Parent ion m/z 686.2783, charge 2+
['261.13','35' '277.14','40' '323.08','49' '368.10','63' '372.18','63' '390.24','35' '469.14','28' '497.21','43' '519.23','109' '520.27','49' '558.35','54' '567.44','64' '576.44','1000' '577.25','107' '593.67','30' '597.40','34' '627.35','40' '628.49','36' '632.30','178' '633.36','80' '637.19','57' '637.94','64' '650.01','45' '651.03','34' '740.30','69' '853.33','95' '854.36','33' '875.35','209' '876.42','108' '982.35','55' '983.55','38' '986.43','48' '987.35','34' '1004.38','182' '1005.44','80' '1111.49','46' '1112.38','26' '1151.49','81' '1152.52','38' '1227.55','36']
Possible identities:
  GYFEY[Phospho]IEENK (confident)
Formula: C60H83N12O23P | Mass error: -0.8 ppm | Bond coverage: 7 of 9 | Order not shown by the fragments: G1-Y2, N9-K10
Assignments: 261.13 [y2], 390.24 [y3], 519.23 [y4], 632.30 [y5], 875.35 [y6], 1004.38 [y7], 1151.49 [y8], 576.44 [y8++], 368.10 [b3], 497.21 [b4], 740.30 [b5], 853.33 [b6], 982.35 [b7], 1111.49 [b8], 372.18 [y3-H2O], 986.43 [y7-H2O], 469.14 [a4], 520.27 [y4 M+1], 633.36 [y5 M+1], 854.36 [b6 M+1], 876.42 [y6 M+1], 1005.44 [y7 M+1], 1112.38 [b8 M+1], 1152.52 [y8 M+1]

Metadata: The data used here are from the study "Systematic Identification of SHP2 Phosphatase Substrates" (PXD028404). Taxonomy: Homo sapiens. Recorded for this sample: strain: HEK293 SHP2 knockout; material: cells; genotype: SHP2 C459S/D425A substrate-trapping mutant; treatment: EGF; extract: global, PT66 phosphotyrosine antibody and PolyMAC enrichment. For digestion, trypsin was used. Run on LTQ Orbitrap Velos, fragmented with CID. Fragment masses are of low resolution, good to about 0.5 m/z.